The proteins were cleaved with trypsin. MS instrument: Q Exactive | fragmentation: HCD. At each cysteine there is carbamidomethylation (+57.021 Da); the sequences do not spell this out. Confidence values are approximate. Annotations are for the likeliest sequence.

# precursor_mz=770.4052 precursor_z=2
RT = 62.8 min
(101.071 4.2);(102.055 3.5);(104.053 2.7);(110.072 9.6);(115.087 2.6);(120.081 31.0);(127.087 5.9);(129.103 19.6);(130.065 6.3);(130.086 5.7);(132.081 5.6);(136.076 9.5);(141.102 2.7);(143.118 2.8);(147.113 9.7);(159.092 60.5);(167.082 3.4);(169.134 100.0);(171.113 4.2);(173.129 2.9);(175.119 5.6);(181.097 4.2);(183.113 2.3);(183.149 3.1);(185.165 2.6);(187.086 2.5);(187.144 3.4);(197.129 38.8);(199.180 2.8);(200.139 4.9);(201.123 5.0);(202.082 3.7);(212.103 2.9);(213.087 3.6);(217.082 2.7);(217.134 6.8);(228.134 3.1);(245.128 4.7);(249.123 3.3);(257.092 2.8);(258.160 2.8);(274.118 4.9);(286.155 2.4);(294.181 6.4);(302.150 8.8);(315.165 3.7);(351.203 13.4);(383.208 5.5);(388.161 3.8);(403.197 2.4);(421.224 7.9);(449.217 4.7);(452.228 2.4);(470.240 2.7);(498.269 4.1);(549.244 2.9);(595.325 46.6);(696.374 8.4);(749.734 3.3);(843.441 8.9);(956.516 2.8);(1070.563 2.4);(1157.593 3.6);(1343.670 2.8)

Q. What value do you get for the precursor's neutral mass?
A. Evaluating 2 × (m/z − 1.00728) gives 1538.796 Da.

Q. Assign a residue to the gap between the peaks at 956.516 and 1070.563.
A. For a gap of 114.047, the match is asparagine (N), with residue mass 114.043.

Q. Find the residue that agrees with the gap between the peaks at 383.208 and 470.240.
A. Between the peaks lies a gap of 87.032, matching serine (S), for which the residue mass is 87.032.

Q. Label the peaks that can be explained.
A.
| m/z | ion |
|---|---|
| 147.113 | y_1 +K |
| 294.181 | y_2 +F |
| 351.203 | y_3 +G |
| 498.269 | y_4 +F |
| 595.325 | y_5 +P |
| 696.374 | y_6 +T |
| 843.441 | y_7 +F |
| 956.516 | y_8 +I |
| 1070.563 | y_9 +N |
| 1157.593 | y_10 +S |
| 1343.670 | y_11 +W |
| 197.129 | b_2 +PV |
| 383.208 | b_3 +W |
| 470.240 | b_4 +S |
| 129.103 | y_1-H2O |
| 130.086 | y_1-NH3 |
| 452.228 | b_4-H2O |
| 169.134 | a_2 |
| 200.139 | internal NI-CO |
| 202.082 | internal SN |
| 217.134 | internal PF-CO |
| 228.134 | internal NI |
| 245.128 | internal PF |
| 249.123 | internal FT |
| 258.160 | internal VW-CO |
| 274.118 | internal WS |
| 286.155 | internal VW |
| 302.150 | internal PFG |
| 315.165 | internal SNI |
| 388.161 | internal WSN |
| 403.197 | internal TPFG |
| 449.217 | internal PFGF |
| 120.081 | immonium F |
| 159.092 | immonium W |

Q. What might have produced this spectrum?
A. PVWSNIFTPFGFK
Estimated probability: 0.99

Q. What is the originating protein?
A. VWFD domain-containing protein (A0A1I8H5S9), residues 1432 to 1444; it is shared, with other genes numbering 3.